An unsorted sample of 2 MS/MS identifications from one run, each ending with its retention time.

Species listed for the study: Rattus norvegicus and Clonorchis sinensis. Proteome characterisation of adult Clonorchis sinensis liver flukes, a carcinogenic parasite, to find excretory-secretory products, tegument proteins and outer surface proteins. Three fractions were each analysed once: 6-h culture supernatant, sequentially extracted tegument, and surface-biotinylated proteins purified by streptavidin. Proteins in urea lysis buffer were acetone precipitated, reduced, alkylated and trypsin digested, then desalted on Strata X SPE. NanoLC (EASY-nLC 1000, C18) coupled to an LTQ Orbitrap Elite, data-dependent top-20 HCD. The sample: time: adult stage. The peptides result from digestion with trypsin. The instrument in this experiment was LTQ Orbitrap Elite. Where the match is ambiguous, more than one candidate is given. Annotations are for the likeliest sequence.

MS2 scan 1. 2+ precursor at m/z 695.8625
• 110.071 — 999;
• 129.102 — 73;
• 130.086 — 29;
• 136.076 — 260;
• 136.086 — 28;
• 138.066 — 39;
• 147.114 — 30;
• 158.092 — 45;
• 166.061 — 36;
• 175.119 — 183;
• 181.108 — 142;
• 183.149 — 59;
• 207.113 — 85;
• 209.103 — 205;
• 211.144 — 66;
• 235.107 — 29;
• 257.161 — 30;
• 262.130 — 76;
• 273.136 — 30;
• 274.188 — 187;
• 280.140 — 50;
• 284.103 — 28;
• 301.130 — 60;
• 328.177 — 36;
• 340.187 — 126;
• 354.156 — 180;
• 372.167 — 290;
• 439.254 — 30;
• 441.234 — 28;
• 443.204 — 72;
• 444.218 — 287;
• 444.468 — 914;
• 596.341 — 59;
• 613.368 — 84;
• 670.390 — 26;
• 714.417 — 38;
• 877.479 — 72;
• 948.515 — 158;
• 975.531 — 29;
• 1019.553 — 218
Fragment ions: 175.119 -> y1 +R; 274.188 -> y2 +V; 613.368 -> y5 +PLE; 714.417 -> y6 +T; 877.479 -> y7 +Y; 948.515 -> y8 +A; 1019.553 -> y9 +A; 235.107 -> b2 +AY; 372.167 -> b3 +H; 443.204 -> b4 +A; 158.092 -> y1-NH3; 257.161 -> y2-NH3; 596.341 -> y5-NH3; 354.156 -> b3-H2O; 207.113 -> a2; 181.108 -> internal HA-CO; 183.149 -> internal PL-CO; 209.103 -> internal HA; 211.144 -> internal PL; 273.136 -> internal YH-CO; 280.140 -> internal HAA; 301.130 -> internal YH; 340.187 -> internal PLE; 439.254 -> internal PLEV; 441.234 -> internal TPLE; 110.071 -> imm H; 136.076 -> imm Y
Sequence: AYHAAYTPLEVR (0.99)
tR = 12.1 min

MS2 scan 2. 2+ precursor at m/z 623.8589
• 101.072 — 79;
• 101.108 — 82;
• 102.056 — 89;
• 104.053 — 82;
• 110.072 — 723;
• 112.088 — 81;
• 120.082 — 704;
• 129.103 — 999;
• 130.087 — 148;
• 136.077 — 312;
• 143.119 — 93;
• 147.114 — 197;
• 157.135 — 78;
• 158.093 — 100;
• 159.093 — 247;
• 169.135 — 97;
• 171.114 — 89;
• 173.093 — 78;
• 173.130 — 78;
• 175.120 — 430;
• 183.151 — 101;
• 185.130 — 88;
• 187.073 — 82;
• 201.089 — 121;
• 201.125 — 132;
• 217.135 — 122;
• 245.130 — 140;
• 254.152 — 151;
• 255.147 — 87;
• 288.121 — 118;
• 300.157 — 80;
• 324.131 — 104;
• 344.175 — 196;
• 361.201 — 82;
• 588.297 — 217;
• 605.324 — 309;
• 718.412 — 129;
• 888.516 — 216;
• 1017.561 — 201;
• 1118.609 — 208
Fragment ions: 175.120 -> y1 +R; 361.201 -> y2 +W; 605.324 -> y4 +PF; 718.412 -> y5 +I; 888.516 -> y7 +GI; 1017.561 -> y8 +E; 1118.609 -> y9 +T; 158.093 -> y1-NH3; 344.175 -> y2-NH3; 588.297 -> y4-NH3; 101.108 -> a1; 143.119 -> internal GI-CO; 171.114 -> internal GI; 187.073 -> internal EG; 217.135 -> internal PF-CO; 245.130 -> internal PF; 288.121 -> internal TEG; 300.157 -> internal EGI; 102.056 -> imm E; 112.088 -> imm R-NH3; 120.082 -> imm F; 159.093 -> imm W
Sequence: KTEGIIPFWR (0.99)
tR = 26.9 min